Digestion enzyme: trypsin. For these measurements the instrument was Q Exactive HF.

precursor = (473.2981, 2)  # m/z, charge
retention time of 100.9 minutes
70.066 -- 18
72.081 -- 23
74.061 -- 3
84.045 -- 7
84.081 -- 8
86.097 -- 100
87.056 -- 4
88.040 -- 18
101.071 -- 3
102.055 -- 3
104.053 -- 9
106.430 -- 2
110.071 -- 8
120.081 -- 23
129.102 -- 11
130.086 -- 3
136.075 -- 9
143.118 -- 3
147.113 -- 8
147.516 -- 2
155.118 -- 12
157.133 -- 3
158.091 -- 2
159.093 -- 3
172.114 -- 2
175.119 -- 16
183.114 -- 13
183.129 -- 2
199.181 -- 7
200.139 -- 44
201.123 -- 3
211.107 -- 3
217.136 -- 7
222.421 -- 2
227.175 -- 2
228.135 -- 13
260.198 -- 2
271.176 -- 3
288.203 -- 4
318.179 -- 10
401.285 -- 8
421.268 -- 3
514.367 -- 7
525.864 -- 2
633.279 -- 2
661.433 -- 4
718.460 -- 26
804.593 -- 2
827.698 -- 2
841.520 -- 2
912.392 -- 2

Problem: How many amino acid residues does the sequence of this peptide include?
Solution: The peptide is 8 residues long.

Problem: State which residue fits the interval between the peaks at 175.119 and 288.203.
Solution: The spacing comes out at 113.084. That corresponds to leucine or isoleucine (L/I), residue mass 113.084.

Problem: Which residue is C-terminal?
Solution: Arginine, i.e. R.

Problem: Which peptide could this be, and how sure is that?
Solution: NLGFLILR - very strong, 99%

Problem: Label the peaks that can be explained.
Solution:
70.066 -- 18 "none"
72.081 -- 23 "none"
74.061 -- 3 "none"
84.045 -- 7 "none"
84.081 -- 8 "none"
86.097 -- 100 "immonium L/I"
87.056 -- 4 "a1"
88.040 -- 18 "none"
101.071 -- 3 "none"
102.055 -- 3 "none"
104.053 -- 9 "none"
106.430 -- 2 "none"
110.071 -- 8 "none"
120.081 -- 23 "immonium F"
129.102 -- 11 "none"
130.086 -- 3 "none"
136.075 -- 9 "none"
143.118 -- 3 "none"
147.113 -- 8 "none"
147.516 -- 2 "none"
155.118 -- 12 "none"
157.133 -- 3 "none"
158.091 -- 2 "y1-NH3"
159.093 -- 3 "none"
172.114 -- 2 "none"
175.119 -- 16 "y1"
183.114 -- 13 "none"
183.129 -- 2 "none"
199.181 -- 7 "LI-CO internal"
200.139 -- 44 "a2"
201.123 -- 3 "none"
211.107 -- 3 "b2-NH3"
217.136 -- 7 "none"
222.421 -- 2 "none"
227.175 -- 2 "LI internal"
228.135 -- 13 "b2"
260.198 -- 2 "none"
271.176 -- 3 "y2-NH3"
288.203 -- 4 "y2"
318.179 -- 10 "LGF internal"
401.285 -- 8 "y3"
421.268 -- 3 "none"
514.367 -- 7 "y4"
525.864 -- 2 "none"
633.279 -- 2 "none"
661.433 -- 4 "y5"
718.460 -- 26 "y6"
804.593 -- 2 "none"
827.698 -- 2 "none"
841.520 -- 2 "none"
912.392 -- 2 "none"

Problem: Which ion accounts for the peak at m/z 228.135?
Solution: Ion b2 is the peak at m/z 228.135: the first 2 residues (NL), charge 1+.